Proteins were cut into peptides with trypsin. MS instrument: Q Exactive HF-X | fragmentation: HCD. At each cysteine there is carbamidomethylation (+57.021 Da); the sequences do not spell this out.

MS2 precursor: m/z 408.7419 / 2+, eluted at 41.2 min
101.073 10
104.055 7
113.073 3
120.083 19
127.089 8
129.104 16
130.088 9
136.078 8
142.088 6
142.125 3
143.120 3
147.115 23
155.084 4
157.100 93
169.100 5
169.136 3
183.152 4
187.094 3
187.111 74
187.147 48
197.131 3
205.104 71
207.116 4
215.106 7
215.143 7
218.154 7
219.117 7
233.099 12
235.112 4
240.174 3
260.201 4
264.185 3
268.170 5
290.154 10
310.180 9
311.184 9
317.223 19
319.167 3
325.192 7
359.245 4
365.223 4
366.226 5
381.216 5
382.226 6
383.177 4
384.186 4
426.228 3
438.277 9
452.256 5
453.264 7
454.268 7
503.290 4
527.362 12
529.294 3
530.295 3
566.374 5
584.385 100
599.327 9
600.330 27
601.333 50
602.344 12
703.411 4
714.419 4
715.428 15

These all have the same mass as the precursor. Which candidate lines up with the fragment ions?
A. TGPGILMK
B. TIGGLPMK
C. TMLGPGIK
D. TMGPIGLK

D (TMGPIGLK).

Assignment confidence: almost certain
Explained peaks: 104.055 [imm. M]; 129.104 [y1-H2O]; 130.088 [y1-NH3]; 147.115 [y1]; 205.104 [a2]; 233.099 [b2]; 260.201 [y2]; 264.185 [y5++]; 268.170 [int GPI]; 317.223 [y3]; 325.192 [int GPIG]; 527.362 [y5]; 584.385 [y6]; 715.428 [y7]